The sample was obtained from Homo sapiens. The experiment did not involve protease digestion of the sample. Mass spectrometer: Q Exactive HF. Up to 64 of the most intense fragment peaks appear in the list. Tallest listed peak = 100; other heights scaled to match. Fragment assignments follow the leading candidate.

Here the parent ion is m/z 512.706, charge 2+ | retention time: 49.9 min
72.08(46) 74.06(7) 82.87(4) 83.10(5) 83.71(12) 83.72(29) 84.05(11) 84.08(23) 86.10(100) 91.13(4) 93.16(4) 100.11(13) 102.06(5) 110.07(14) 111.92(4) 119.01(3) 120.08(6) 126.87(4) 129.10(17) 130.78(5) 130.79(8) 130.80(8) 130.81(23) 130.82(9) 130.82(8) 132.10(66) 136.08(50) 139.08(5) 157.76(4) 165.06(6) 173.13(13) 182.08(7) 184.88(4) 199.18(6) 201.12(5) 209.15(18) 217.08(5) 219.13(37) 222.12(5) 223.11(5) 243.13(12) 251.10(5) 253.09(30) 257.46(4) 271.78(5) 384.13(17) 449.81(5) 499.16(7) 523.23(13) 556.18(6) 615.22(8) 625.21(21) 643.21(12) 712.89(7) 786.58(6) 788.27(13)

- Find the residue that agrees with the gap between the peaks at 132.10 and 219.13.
  The two peaks differ by 87.03; this matches serine (S), residue mass 87.03.

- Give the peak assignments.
  y1 (132.10); y2 (219.13); b2 (253.09); b3 (384.13); b4 (499.16); b5 (556.18); b6 (643.21); y2-H2O (201.12); b6-H2O (625.21); b7-H2O (788.27); a6 (615.22); SY-CO internal (223.11); SY internal (251.10); Imm-L/I (86.10); Imm-H (110.07); Imm-Y (136.08)

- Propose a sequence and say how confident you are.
  DHMDGSYSL [99%]

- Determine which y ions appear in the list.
  y1 and y2.

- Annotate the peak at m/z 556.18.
  Identity of m/z 556.18: b5 - the first 5 residues (DHMDG), charge 1+.

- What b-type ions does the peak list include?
  b2, b3, b4, b5 and b6.

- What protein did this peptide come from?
  Actin-binding protein WASF1 (WASF1, Q92558), residues 244 to 252.